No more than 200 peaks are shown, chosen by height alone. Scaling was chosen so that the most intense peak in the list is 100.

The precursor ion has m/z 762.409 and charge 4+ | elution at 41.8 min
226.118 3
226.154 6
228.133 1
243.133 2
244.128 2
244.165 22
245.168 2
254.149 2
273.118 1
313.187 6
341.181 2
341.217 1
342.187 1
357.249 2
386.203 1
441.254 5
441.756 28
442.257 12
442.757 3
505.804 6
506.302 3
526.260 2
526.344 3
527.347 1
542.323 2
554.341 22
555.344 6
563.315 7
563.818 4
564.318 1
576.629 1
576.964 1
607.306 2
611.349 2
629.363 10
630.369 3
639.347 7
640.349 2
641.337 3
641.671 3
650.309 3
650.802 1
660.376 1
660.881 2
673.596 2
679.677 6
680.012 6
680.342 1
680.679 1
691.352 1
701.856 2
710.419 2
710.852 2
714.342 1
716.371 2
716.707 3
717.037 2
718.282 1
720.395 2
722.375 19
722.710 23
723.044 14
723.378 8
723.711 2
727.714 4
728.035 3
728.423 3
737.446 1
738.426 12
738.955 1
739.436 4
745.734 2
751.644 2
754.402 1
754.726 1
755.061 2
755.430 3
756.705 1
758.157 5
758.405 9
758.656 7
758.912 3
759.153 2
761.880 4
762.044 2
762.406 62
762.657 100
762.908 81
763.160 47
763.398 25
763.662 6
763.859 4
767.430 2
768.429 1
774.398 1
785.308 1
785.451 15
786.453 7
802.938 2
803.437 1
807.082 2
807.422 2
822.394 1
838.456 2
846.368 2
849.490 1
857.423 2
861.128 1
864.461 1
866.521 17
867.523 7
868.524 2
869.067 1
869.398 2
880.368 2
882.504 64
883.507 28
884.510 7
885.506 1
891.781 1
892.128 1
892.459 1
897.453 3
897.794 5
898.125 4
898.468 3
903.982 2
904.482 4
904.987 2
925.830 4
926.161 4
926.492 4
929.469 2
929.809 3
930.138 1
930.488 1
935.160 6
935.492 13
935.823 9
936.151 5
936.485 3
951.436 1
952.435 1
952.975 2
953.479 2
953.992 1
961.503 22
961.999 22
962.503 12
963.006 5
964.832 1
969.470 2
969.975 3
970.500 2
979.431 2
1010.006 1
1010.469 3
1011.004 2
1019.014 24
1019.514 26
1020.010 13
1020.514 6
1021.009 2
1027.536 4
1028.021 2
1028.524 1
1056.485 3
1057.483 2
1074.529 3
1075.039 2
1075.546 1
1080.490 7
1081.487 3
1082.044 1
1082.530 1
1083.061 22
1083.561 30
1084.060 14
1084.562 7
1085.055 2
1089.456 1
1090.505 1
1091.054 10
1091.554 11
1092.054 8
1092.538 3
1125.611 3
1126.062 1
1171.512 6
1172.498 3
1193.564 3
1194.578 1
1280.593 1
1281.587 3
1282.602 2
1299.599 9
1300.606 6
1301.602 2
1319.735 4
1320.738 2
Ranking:
- RNAVLPSKPLQDREAMDDKPGVSGQLPK: 0.99
Mods: none
Theoretical neutral mass: 3045.6030 Da
Explained intensity: 82%
Bonds covered: 18 of 27
Source protein: Zinc finger and BTB domain-containing protein 21 (ZBTB21, Q9ULJ3)
Residues: 237-264
Precursor neutral mass: 3045.607 Da
Stretches of unproven order: N2-V4, P6-S7, P9-D12, R13-E14, G24-Q25, P27-K28
Identified fragments: y2-H2O at 226.154, internal DK at 244.128, y2 at 244.165, y2 isotope at 245.168, internal PGV at 254.149, internal SGQ at 273.118, internal PSK at 313.187, internal DKP at 341.181, y3 at 357.249, internal SGQL at 386.203, b4 at 441.254, y9 2+ at 441.756, y9 2+ isotope at 442.257, y9 2+ 2nd isotope at 442.757, y10 2+ at 505.804, y10 2+ isotope at 506.302, internal PGVSGQ at 526.260, a5 at 526.344, a5 isotope at 527.347, y5 at 542.323, b5 at 554.341, b5 isotope at 555.344, y11 2+ at 563.315, y11 2+ isotope at 563.818, y11 2+ 2nd isotope at 564.318, y16 3+ at 576.629, y16 3+ isotope at 576.964, y6-H2O at 611.349, y6 at 629.363, y6 isotope at 630.369, b17 3+ at 641.337, b17 3+ isotope at 641.671, b12 2+ at 660.376, b18 3+ at 679.677, b18 3+ isotope at 680.012, b18 3+ 2nd isotope at 680.342, b18 3+ 3rd isotope at 680.679, y7-H2O at 710.419, b19 3+ at 722.375, b19 3+ isotope at 722.710, b19 3+ 2nd isotope at 723.044, y27 4+ at 723.378, y20 3+ at 727.714, y7 at 728.423, b7 at 738.426, b20 3+ at 754.726, b20 3+ isotope at 755.061, precursor-NH3 4+ at 758.157, precursor-NH3 4+ isotope at 758.405, precursor-NH3 4+ 2nd isotope at 758.656, precursor-NH3 4+ 3rd isotope at 758.912, precursor 4+ at 762.406, precursor 4+ isotope at 762.657, precursor 4+ 2nd isotope at 762.908, precursor 4+ 3rd isotope at 763.160, y8-H2O at 767.430, y8-H2O isotope at 768.429, y8 at 785.451, y8 isotope at 786.453, b14 2+ at 802.938, b14 2+ isotope at 803.437, b15 2+ at 838.456, b8-NH3 at 849.490, b8 at 866.521, b8 isotope at 867.523, b8 2nd isotope at 868.524, y9 at 882.504, y9 isotope at 883.507, y9 2nd isotope at 884.510, y9 3rd isotope at 885.506, b25 3+ at 897.453, b25 3+ isotope at 897.794, b25 3+ 2nd isotope at 898.125, b16 2+ at 903.982, b16 2+ isotope at 904.482, b16 2+ 2nd isotope at 904.987, b26 3+ at 935.160, b26 3+ isotope at 935.492, b26 3+ 2nd isotope at 935.823, b26 3+ 3rd isotope at 936.151, b17-NH3 2+ at 952.975, b17-NH3 2+ isotope at 953.479, b17 2+ at 961.503, b17 2+ isotope at 961.999, b17 2+ 2nd isotope at 962.503, b17 2+ 3rd isotope at 963.006, b18-H2O 2+ at 1010.006, b18 2+ at 1019.014, b18 2+ isotope at 1019.514, b18 2+ 2nd isotope at 1020.010, b18 2+ 3rd isotope at 1020.514, y20-H2O 2+ at 1082.044, y20-NH3 2+ at 1082.530, b19 2+ at 1083.061, b19 2+ isotope at 1083.561, b19 2+ 2nd isotope at 1084.060, b19 2+ 3rd isotope at 1084.562, y20 2+ at 1091.054, y20 2+ isotope at 1091.554, y20 2+ 2nd isotope at 1092.054, y11 at 1125.611, b12 at 1319.735, b12 isotope at 1320.738

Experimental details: Organism(s): Homo sapiens. The peptides result from digestion with trypsin. The spectra were recorded with HCD fragmentation.